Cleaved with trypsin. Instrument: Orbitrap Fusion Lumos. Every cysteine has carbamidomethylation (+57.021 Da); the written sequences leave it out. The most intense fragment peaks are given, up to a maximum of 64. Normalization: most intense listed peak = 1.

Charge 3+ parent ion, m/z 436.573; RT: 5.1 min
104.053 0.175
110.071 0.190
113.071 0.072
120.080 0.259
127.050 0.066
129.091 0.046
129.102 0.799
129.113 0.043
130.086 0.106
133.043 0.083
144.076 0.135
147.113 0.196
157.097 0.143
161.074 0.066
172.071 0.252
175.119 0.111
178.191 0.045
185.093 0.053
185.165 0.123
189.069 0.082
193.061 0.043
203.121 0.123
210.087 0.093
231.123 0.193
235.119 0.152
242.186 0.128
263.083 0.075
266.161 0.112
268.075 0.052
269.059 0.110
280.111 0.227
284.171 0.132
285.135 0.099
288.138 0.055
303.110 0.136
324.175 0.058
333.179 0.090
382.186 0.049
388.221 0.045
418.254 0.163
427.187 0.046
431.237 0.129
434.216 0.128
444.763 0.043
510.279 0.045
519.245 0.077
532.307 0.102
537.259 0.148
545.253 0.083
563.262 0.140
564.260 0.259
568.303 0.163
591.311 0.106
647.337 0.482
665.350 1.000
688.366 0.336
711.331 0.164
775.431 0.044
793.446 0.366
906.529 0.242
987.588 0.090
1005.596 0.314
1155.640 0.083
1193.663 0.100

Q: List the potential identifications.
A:
#1 NGMVLKPHFHK | 0.99

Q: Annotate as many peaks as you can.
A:
104.053 imm(M)
110.071 imm(H)
120.080 imm(F)
129.102 y1-H2O+
130.086 y1-NH3+
144.076 a2+
147.113 y1+
161.074 int(GM-CO)
172.071 b2+
189.069 int(GM)
235.119 int(PH)
242.186 int(LK)
266.161 y2-H2O+
284.171 y2+
285.135 int(HF)
288.138 int(GMV)
303.110 b3+
333.179 y5++
382.186 int(PHF)
431.237 y3+
510.279 int(KPHF)
519.245 int(PHFH)
568.303 y4+
665.350 y5+
793.446 y6+
906.529 y7+
1005.596 y8+
1193.663 y10+

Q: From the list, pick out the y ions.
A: y1, y2, y3, y4, y5, y6, y7, y8 and y10.

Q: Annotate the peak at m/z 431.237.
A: The ion y3+ gives the peak at m/z 431.237; it corresponds to the last 3 residues (FHK), charge 1+.

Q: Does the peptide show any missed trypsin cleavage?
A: There are none.

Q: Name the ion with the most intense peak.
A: Assignment for m/z 665.350: y5+, i.e. the last 5 residues (PHFHK), charge 1+.